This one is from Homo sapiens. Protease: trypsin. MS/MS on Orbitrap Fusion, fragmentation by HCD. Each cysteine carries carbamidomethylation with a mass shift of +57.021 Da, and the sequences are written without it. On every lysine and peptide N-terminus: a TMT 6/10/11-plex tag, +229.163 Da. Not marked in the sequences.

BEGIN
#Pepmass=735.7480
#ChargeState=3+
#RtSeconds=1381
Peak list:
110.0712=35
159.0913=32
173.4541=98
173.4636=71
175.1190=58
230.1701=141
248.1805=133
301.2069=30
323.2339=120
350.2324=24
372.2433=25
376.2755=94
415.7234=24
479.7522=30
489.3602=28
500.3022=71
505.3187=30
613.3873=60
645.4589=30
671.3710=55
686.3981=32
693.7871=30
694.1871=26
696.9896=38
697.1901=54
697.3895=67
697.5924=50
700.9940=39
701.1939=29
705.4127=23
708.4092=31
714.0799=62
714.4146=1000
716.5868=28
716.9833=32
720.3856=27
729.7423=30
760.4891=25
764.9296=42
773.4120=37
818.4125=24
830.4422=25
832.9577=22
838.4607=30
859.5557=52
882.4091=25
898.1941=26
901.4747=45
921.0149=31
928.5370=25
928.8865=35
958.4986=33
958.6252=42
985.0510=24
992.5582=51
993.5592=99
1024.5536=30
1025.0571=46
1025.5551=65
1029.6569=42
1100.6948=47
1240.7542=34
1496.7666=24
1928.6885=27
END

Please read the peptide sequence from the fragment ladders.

Precursor: m/z 735.7480; charge: 3+; neutral mass: 2204.222 Da.

y series, C-terminal residue first, counted from water plus a proton (19.018):
y1 175.1190: +156.1012 = R
y3 645.4589: +470.3399 = possibly K(+229.16) + L/I (order not shown)
y4 760.4891: +115.0302 = D
y5 859.5557: +99.0666 = V
y6 958.6252: +99.0695 = V
y7 1029.6569: +71.0317 = A
y8 1100.6948: +71.0379 = A
Beyond the last y ion, up to the whole peptide (MH+): 1104.53 = an open gap

b ladder (N-terminus first), start = proton (1.007):
b1 301.2069: +300.1996 = A with the terminal +229.16
b2 372.2433: +71.0364 = A
b3 500.3022: +128.0589 = Q
b4 613.3873: +113.0851 = L/I
b5 773.4120: +160.0247 = C(+57.02)
b6 830.4422: +57.0302 = G
b7 901.4747: +71.0325 = A
b8 958.4986: +57.0239 = G

Between the cleavages of b 958.4986 and y 1100.6948, by the precursor mass: 147.04 = M(+15.99)

Result: AAQLCGAGM[Oxidation]AAVVD<gap 470.3399>R, incomplete where a mass is shown. L = Leu or Ile.

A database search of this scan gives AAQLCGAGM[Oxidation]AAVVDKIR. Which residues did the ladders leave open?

- K[TMT6plex]I: calculated 470.342, observed 470.3399
Whole peptide: calculated 2204.218 Da, measured 2204.222.

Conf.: confident
Identified fragments:
  175.1190 y1 +R
  645.4589 y3 +KI
  323.2339 y3++
  760.4891 y4 +D
  859.5557 y5 +V
  958.6252 y6 +V
  1029.6569 y7 +A
  1100.6948 y8 +A
  301.2069 b1 +A
  372.2433 b2 +A
  500.3022 b3 +Q
  613.3873 b4 +L
  773.4120 b5 +C
  830.4422 b6 +G
  901.4747 b7 +A
  958.4986 b8 +G
  1240.7542 y10-CH4SO
  1496.7666 b14-CH4SO
  714.4146 precursor-CH4SO+++
  729.7423 precursor-H2O+++
  230.1701 tag ion